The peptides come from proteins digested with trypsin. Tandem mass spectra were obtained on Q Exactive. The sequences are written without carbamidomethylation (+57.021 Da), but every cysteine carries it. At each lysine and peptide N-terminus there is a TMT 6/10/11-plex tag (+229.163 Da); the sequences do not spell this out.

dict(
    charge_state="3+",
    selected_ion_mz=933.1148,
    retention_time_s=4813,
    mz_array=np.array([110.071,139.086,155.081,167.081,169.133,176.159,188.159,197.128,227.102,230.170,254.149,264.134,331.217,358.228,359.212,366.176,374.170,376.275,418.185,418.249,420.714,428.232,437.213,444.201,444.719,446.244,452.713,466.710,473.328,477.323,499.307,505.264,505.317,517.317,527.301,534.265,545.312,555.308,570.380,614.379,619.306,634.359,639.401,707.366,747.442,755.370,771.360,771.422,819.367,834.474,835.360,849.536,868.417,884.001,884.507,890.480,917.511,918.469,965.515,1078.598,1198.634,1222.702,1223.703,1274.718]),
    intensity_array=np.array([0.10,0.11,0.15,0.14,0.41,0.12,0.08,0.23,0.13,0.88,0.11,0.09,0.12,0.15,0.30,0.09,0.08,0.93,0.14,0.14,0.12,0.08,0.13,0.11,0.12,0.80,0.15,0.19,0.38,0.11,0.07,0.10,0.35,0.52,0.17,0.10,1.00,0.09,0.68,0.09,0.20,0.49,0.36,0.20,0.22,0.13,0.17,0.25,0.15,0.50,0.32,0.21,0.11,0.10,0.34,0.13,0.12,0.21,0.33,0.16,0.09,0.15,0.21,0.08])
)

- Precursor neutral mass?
  2796.323 Da; that is (m/z − 1.00728) times 3.

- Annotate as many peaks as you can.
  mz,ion
376.275,y1
505.317,y2
634.359,y3
747.442,y4
834.474,y5
965.515,y6
1078.598,y7
1274.718,y9
358.228,b1
505.264,b2
619.306,b3
555.308,b3-64
835.360,b5-98
254.149,internal GPV
366.176,internal PPGN
437.213,internal PPGNA
534.265,internal PPPGNA
230.170,tag ion

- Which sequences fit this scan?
  QM[Oxidation]NM[Oxidation]S[Phospho]PPPGNAGPVIMSIEEK
Est. probability: 0.99

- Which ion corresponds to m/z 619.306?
  Peak m/z 619.306 -> b3: the first 3 residues (QMN), charge 1+.